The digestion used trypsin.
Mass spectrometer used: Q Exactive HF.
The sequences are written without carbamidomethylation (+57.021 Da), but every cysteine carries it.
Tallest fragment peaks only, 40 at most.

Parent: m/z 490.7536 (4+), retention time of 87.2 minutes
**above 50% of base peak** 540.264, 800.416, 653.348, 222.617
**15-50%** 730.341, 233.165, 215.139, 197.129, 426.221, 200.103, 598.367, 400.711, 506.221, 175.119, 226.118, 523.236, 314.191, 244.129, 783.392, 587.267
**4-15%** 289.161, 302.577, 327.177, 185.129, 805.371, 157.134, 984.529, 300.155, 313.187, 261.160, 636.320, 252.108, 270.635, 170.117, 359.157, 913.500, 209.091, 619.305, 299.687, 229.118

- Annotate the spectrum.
  175.12 y1
289.16 y2
426.22 y3
540.26 y4
270.64 y4++
653.35 y5
327.18 y5++
800.42 y6
400.71 y6++
913.50 y7
984.53 y8
523.24 y4-NH3
636.32 y5-NH3
783.39 y6-NH3
730.34 b6-H2O
215.14 a2
157.13 AI-CO internal
185.13 AI internal
229.12 DL internal
233.17 LF-CO internal
244.13 DK internal
252.11 NH internal
261.16 LF internal
300.16 LDA internal
359.16 DKD internal
506.22 FDKD internal

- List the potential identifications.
  ELFDKDLDAIFINHNR
Match confidence: 99%

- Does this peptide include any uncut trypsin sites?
  The enzyme failed to cut after K5, giving a count of 1.

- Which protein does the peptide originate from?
  Cell wall hydroxyproline-rich glycoprotein (KK1_028945, A0A151S3H6), residues 218 to 233.

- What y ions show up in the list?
  y1, y2, y3, y4, y5, y6, y7 and y8.

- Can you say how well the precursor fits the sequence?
  Error +0.1 ppm vs. calculated m/z 490.7535.